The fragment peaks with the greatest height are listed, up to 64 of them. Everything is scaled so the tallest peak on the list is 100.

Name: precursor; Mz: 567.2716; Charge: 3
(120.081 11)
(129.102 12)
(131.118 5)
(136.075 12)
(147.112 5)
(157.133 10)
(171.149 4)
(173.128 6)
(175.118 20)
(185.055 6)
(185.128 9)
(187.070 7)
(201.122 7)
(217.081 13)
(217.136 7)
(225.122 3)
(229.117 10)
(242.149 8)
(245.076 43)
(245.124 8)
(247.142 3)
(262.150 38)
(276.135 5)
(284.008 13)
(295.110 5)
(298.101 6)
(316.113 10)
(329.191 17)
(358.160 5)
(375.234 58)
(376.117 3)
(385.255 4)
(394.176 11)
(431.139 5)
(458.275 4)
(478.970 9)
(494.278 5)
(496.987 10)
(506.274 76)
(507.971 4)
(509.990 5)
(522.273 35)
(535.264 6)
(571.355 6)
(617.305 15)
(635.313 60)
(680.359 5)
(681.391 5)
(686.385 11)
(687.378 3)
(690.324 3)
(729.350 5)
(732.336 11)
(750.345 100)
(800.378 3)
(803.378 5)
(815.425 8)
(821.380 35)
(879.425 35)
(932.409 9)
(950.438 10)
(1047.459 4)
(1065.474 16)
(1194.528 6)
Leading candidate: KM[+15.9949]FVLDEADEMLSR [firm]
Modifications: oxidation on M2
Calculated mass: 1698.7957 Da
Precursor mass error: -1.6 ppm
Explained intensity: 77%
Cleavages seen: 9 of 13
Neutral mass: 1698.793 Da
Peaks accounted for: 175.118 = y(1) | 262.150 = y(2) | 375.234 = y(3) | 506.274 = y(4) | 635.313 = y(5) | 750.345 = y(6) | 821.380 = y(7) | 276.135 = b(2) | 522.273 = b(4) | 879.425 = b(7) | 1194.528 = b(10) | 245.124 = y(2)-NH3 | 617.305 = y(5)-H2O | 732.336 = y(6)-H2O | 932.409 = y(8)-H2O | 458.275 = b(4)-CH4SO | 571.355 = b(5)-CH4SO | 686.385 = b(6)-CH4SO | 815.425 = b(7)-CH4SO | 494.278 = a(4) | 173.128 = LS-CO internal | 187.070 = AD internal | 201.122 = LS internal | 217.081 = DE-CO internal | 229.117 = LD internal | 245.076 = DE internal | 247.142 = FV internal | 295.110 = M[+15.9949]F internal | 298.101 = DEA-H2O internal | 316.113 = DEA internal | 358.160 = LDE internal | 376.117 = DEM internal | 394.176 = M[+15.9949]FV internal | 431.139 = DEAD internal | 120.081 = imm. F

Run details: The sample was obtained from Homo sapiens. Fragmentation used: HCD.